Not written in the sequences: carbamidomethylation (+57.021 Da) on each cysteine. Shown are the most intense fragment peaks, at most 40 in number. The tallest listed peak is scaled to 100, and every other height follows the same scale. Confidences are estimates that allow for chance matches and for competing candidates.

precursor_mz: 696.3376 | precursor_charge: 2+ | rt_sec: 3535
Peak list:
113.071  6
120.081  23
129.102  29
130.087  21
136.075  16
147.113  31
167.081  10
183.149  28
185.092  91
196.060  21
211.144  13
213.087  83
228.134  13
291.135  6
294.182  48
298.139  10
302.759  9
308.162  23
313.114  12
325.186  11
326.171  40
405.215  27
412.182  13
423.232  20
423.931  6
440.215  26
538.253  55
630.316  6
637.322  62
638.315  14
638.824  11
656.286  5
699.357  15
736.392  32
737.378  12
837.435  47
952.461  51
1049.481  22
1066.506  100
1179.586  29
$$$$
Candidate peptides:
1. DPLNDTVVDQ[Deamidated]FK, probability 99%
Modifications: deamidation on Q10 | Share of listed intensity explained: 85% | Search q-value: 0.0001 | Measured neutral mass: 1390.661 Da
Peak annotations: 147.113 = y1; 294.182 = y2; 538.253 = y4; 637.322 = y5; 736.392 = y6; 837.435 = y7; 952.461 = y8; 1066.506 = y9; 1179.586 = y10; 638.824 = y11++; 213.087 = b2; 326.171 = b3; 440.215 = b4; 656.286 = b6; 129.102 = y1-H2O; 130.087 = y1-NH3; 405.215 = y3-H2O; 1049.481 = y9-NH3; 630.316 = y11-NH3++; 308.162 = b3-H2O; 185.092 = a2; 183.149 = PL-CO internal; 211.144 = PL internal; 228.134 = LN internal; 325.186 = PLN internal; 120.081 = imm. F

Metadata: The sample analysed here came from Drosophila melanogaster. Recorded for this sample: material: flight muscle. Digestion protease: trypsin. Precursors were fragmented using HCD; instrument: Q Exactive HF.